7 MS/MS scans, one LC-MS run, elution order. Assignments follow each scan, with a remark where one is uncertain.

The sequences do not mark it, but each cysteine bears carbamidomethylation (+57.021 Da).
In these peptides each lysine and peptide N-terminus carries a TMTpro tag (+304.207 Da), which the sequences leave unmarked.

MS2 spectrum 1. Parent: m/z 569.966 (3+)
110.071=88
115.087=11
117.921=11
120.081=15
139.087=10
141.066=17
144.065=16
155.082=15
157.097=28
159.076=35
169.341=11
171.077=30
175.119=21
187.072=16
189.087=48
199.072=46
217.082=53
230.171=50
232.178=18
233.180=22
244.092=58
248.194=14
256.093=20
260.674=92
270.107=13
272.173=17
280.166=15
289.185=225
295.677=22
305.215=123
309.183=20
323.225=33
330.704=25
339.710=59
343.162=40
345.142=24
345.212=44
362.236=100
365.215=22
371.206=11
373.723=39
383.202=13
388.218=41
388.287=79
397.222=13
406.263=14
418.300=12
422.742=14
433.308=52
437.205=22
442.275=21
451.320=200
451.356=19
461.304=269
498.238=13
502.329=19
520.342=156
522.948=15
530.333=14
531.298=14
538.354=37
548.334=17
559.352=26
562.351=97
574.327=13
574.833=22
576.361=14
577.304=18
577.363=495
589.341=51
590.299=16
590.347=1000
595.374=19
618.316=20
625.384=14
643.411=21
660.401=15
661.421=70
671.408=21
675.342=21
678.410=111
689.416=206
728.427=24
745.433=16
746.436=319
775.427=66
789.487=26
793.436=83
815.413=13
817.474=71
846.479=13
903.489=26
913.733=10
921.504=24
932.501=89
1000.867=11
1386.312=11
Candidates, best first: {"GVEVGADTGS[Phospho]K": "99%"}
Identified fragments: 141.066 -> TG-18 internal, 157.097 -> VG internal, 159.076 -> TG internal, 187.072 -> AD internal, 189.087 -> DT-28 internal, 199.072 -> DT-18 internal, 217.082 -> DT internal, 244.092 -> GAD internal, 260.674 -> y2-98^2, 289.185 -> y3-98^2, 305.215 -> tag ion, 339.710 -> y4-98^2, 343.162 -> VGAD internal, 345.142 -> GADT internal, 362.236 -> b1, 397.222 -> y5-98^2, 433.308 -> a2, 437.205 -> y5-18^2, 451.320 -> y1, 461.304 -> b2, 520.342 -> y2-98, 562.351 -> a3, 577.363 -> y3-98, 590.347 -> b3, 618.316 -> y2, 661.421 -> a4, 671.408 -> b4-18, 675.342 -> y3, 678.410 -> y4-98, 689.416 -> b4, 728.427 -> b5-18, 746.436 -> b5, 793.436 -> y5-98, 817.474 -> b6, 921.504 -> y7-98, 932.501 -> b7

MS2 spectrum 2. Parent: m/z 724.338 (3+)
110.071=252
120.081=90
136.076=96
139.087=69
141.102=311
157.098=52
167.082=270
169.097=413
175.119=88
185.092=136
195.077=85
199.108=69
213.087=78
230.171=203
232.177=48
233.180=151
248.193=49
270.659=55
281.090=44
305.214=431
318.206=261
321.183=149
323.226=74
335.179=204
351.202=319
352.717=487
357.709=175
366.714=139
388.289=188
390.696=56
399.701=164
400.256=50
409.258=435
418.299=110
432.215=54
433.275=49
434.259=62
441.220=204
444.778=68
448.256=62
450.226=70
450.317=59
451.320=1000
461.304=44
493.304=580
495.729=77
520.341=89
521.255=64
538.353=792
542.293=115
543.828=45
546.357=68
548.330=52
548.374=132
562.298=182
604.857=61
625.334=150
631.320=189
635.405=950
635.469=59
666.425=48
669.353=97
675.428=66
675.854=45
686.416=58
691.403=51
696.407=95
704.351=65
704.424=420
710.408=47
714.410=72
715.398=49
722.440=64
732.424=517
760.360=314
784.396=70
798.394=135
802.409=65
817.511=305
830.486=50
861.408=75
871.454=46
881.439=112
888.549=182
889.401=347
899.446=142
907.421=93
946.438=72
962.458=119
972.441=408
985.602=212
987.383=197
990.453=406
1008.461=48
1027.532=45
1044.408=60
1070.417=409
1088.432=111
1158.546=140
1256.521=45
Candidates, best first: {"PCS[Phospho]EETPAIS[Phospho]PSK": "99%"}
Identified fragments: 141.102 -> PA-28 internal, 157.098 -> PS-28 internal, 167.082 -> PS-18 internal, 169.097 -> PA internal, 185.092 -> PS internal, 199.108 -> TP internal, 281.090 -> IS[Phospho] internal, 305.214 -> tag ion, 318.206 -> y3^2, 352.717 -> y4-98^2, 409.258 -> y5-98^2, 444.778 -> y6-98^2, 451.320 -> y1, 493.304 -> y7-98^2, 520.341 -> y2-18, 538.353 -> y2, 542.293 -> y7^2, 543.828 -> y8-98^2, 562.298 -> b2, 631.320 -> b3-98, 635.405 -> y3, 704.424 -> y4-98, 760.360 -> b4-98, 784.396 -> y4-18, 802.409 -> y4, 817.511 -> y5-98, 888.549 -> y6-98, 889.401 -> b5-98, 985.602 -> y7-98, 987.383 -> b5, 990.453 -> b6-98, 1070.417 -> b6-18, 1088.432 -> b6, 1158.546 -> b8-98, 1256.521 -> b8

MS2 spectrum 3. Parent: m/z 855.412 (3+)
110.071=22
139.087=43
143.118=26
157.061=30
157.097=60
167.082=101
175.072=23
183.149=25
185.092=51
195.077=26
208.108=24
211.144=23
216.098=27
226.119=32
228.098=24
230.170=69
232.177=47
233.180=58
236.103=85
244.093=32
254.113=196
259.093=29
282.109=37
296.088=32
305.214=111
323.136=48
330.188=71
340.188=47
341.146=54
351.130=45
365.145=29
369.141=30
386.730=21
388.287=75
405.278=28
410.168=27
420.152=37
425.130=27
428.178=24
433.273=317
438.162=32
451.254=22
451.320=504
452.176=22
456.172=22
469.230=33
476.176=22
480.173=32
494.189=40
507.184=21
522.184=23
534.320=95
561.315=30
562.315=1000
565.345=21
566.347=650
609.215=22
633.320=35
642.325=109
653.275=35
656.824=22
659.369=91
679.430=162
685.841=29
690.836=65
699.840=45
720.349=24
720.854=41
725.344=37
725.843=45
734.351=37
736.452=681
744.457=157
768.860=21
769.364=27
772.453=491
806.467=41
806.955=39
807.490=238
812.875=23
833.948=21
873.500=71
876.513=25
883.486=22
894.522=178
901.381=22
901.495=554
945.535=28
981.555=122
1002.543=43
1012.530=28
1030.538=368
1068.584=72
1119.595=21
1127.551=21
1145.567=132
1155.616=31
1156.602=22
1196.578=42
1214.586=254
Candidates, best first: {"QEPLEEDS[Phospho]PSSSSAGLDK": "99%"}
Identified fragments: 157.061 -> SS-18 internal, 157.097 -> PS-28 internal, 167.082 -> PS-18 internal, 175.072 -> SS internal, 183.149 -> PL-28 internal, 185.092 -> PS internal, 211.144 -> PL internal, 216.098 -> SAG internal, 259.093 -> EE internal, 305.214 -> tag ion, 340.188 -> EPL internal, 405.278 -> a1, 433.273 -> b1, 451.320 -> y1, 469.230 -> EPLE internal, 534.320 -> a2, 562.315 -> b2, 566.347 -> y2, 659.369 -> b3, 679.430 -> y3, 736.452 -> y4, 744.457 -> a4, 772.453 -> b4, 807.490 -> y5, 873.500 -> a5, 876.513 -> y6-18, 883.486 -> b5-18, 894.522 -> y6, 901.495 -> b5, 981.555 -> y7, 1002.543 -> a6, 1012.530 -> b6-18, 1030.538 -> b6, 1068.584 -> y8, 1127.551 -> b7-18, 1145.567 -> b7, 1155.616 -> y9, 1214.586 -> b8-98

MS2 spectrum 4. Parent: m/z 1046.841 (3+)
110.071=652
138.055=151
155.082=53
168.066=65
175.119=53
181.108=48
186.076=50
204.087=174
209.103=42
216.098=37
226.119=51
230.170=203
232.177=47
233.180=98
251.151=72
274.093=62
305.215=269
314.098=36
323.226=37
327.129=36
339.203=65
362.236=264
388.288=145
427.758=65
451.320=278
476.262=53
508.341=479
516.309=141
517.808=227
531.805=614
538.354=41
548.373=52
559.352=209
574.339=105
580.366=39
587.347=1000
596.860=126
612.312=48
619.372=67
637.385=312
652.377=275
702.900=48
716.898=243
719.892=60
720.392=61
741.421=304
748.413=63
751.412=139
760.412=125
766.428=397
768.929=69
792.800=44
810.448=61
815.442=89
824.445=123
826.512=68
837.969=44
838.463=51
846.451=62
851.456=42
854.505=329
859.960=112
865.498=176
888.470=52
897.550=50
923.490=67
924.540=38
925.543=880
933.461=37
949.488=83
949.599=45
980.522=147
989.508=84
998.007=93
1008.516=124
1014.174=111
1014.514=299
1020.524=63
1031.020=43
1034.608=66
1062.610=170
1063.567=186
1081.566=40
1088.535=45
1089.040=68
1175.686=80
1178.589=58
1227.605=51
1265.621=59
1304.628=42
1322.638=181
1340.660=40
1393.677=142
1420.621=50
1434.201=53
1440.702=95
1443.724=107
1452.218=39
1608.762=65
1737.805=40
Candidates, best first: {"GPGAPGLAHLQESQAGSDT[Phospho]DVEEGK": "85%", "GPGAPGLAHLQESQAGS[Phospho]DTDVEEGK": "15%"}
Localization is not certain.
Identified fragments, assuming the first: 110.071 -> imm(H), 155.082 -> PG internal, 181.108 -> AH-28 internal, 209.103 -> AH internal, 216.098 -> SQ internal, 226.119 -> PGA internal, 251.151 -> HL internal, 305.215 -> tag ion, 339.203 -> APGL internal, 362.236 -> b1, 451.320 -> y1, 476.262 -> PGLAH internal, 508.341 -> y2, 516.309 -> b3, 531.805 -> b9^2, 559.352 -> a4, 587.347 -> b4, 619.372 -> y3-18, 637.385 -> y3, 652.377 -> b11^2, 716.898 -> b12^2, 741.421 -> b6, 748.413 -> y4-18, 751.412 -> b13-18^2, 760.412 -> b13^2, 766.428 -> y4, 815.442 -> b14-18^2, 824.445 -> b14^2, 826.512 -> a7, 851.456 -> b15-17^2, 854.505 -> b7, 859.960 -> b15^2, 865.498 -> y5, 888.470 -> b16^2, 897.550 -> a8, 925.543 -> b8, 980.522 -> y6, 989.508 -> b18^2, 1031.020 -> b19-98^2, 1034.608 -> a9, 1062.610 -> b9, 1063.567 -> y7-98, 1088.535 -> b20-98^2, 1089.040 -> b20-98^2 iso1, 1175.686 -> b10, 1178.589 -> y8-98, 1227.605 -> y21-98^2, 1265.621 -> y9-98, 1322.638 -> y10-98, 1393.677 -> y11-98, 1420.621 -> y10, 1608.762 -> y13-98, 1737.805 -> y14-98

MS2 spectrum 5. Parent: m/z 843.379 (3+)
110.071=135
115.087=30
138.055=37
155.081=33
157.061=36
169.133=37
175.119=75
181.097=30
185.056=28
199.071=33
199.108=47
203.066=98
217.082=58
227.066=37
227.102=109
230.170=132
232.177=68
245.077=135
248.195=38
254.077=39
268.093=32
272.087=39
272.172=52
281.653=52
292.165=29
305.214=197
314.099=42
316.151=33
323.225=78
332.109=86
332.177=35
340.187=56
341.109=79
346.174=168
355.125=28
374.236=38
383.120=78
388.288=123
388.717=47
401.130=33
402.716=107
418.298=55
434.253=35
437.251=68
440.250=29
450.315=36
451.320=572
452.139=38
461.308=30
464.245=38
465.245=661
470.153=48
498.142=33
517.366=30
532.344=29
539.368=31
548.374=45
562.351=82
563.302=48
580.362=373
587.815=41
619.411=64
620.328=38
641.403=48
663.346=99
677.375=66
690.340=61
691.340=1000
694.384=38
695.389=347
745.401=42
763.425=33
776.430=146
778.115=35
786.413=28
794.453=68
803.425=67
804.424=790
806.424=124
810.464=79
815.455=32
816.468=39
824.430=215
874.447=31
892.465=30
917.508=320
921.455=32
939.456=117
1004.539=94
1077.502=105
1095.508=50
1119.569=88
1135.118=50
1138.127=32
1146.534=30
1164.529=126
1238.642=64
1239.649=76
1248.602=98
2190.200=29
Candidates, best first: {"CPEILSDESSS[Phospho]DEDEK": "55%", "CPEILSDESS[Phospho]SDEDEK": "30%", "CPEILSDES[Phospho]SSDEDEK": "10%"}
Localization is not certain.
Identified fragments, assuming the first: 185.056 -> SD-18 internal, 199.071 -> ES-18 internal, 199.108 -> PE-28 internal, 203.066 -> SD internal, 217.082 -> ES internal, 227.066 -> DE-18 internal, 227.102 -> PE internal, 245.077 -> DE internal, 305.214 -> tag ion, 314.099 -> SDE-18 internal, 316.151 -> LSD internal, 332.109 -> SDE internal, 340.187 -> PEI internal, 437.251 -> a1, 451.320 -> y1, 465.245 -> b1, 562.351 -> y2-18, 580.362 -> y2, 663.346 -> a3, 677.375 -> y3-18, 691.340 -> b3, 695.389 -> y3, 776.430 -> a4, 786.413 -> b4-18, 804.424 -> b4, 806.424 -> y4-18, 824.430 -> y4, 917.508 -> b5, 921.455 -> y5-18, 939.456 -> y5, 1004.539 -> b6, 1095.508 -> y7-98, 1119.569 -> b7, 1248.602 -> b8

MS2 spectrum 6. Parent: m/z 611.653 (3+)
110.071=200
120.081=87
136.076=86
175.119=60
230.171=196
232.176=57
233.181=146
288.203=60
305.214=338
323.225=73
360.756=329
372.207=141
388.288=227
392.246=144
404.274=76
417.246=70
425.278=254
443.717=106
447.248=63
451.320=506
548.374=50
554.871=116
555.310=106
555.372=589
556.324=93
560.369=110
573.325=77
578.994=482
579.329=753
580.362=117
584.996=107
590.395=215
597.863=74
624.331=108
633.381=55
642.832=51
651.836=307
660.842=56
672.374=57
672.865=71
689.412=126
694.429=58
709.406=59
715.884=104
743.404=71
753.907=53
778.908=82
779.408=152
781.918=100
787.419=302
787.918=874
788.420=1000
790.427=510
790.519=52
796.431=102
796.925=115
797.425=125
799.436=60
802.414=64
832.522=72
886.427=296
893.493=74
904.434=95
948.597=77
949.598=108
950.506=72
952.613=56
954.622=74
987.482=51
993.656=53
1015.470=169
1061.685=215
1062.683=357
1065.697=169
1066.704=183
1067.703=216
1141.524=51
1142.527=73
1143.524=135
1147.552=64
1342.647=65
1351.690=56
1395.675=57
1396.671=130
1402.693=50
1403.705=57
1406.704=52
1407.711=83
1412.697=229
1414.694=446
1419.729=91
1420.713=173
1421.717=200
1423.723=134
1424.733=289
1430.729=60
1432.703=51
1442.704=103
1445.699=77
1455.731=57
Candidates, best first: {"SYS[Phospho]FDEIRK": "99%"}
Identified fragments: 120.081 -> imm(F), 136.076 -> imm(Y), 305.214 -> tag ion, 360.756 -> y3^2, 392.246 -> b1, 425.278 -> y4^2, 451.320 -> y1, 555.310 -> b2, 556.324 -> y6^2, 578.994 -> precursor-98^3, 579.329 -> precursor-98^3 iso1, 590.395 -> y2-17, 624.331 -> b3-98, 642.832 -> b8-98^2, 672.374 -> y8-98^2, 832.522 -> y4-17, 886.427 -> b5-98, 1015.470 -> b6-98

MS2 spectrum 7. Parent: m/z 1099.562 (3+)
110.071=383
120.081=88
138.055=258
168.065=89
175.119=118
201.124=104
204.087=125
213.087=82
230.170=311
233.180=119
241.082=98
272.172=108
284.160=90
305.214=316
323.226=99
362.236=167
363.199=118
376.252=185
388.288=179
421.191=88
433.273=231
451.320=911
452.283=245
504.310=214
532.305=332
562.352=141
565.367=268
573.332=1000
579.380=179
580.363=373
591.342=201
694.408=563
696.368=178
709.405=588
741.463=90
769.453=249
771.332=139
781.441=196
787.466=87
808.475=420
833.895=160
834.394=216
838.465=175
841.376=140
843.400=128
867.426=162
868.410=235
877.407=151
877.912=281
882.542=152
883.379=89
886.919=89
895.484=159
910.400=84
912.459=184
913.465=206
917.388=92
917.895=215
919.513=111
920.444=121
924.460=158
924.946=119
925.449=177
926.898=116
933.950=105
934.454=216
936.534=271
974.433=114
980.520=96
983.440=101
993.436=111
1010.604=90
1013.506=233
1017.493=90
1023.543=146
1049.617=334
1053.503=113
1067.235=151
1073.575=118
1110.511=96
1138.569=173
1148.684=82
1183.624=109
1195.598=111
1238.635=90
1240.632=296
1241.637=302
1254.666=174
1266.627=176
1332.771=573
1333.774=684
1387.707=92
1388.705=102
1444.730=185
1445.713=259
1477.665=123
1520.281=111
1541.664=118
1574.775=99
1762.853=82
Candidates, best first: {"GAAS[Phospho]PVLQEDHCDSLPSVLQVEEK": "90%"}
Identified fragments: 110.071 -> imm(H), 284.160 -> PSV internal, 305.214 -> tag ion, 362.236 -> b1, 433.273 -> b2, 451.320 -> y1, 504.310 -> b3, 562.352 -> y2-18, 573.332 -> b4-98, 580.363 -> y2, 696.368 -> b11-98^2, 709.405 -> y3, 769.453 -> b6-98, 808.475 -> y4, 833.895 -> b13-98^2, 834.394 -> b13-98^2 iso1, 867.426 -> b6, 877.407 -> b14-98^2, 877.912 -> b14-98^2 iso1, 882.542 -> b7-98, 917.388 -> b14-18^2, 917.895 -> b14-17^2, 919.513 -> y5-17, 933.950 -> b15-98^2, 934.454 -> b15-98^2 iso1, 936.534 -> y5, 974.433 -> b15-17^2, 980.520 -> b7, 1010.604 -> b8-98, 1049.617 -> y6, 1148.684 -> y7, 1254.666 -> b10-98, 1332.771 -> y9, 1333.774 -> y9 iso1

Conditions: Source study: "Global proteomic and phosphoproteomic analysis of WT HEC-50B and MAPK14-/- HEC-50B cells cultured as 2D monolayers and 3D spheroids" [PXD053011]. This sample is of Homo sapiens origin. Sample details: strain: HEC-50B; material: cells; time: 12 days culture; extract: phosphopeptides (Fe-NTA enrichment); mixed conditions: wild type and MAPK14 knockout, 2D monolayer and 3D spheroid; fraction: 4. Proteins were digested with trypsin. Measured on Orbitrap Exploris 480 (HCD).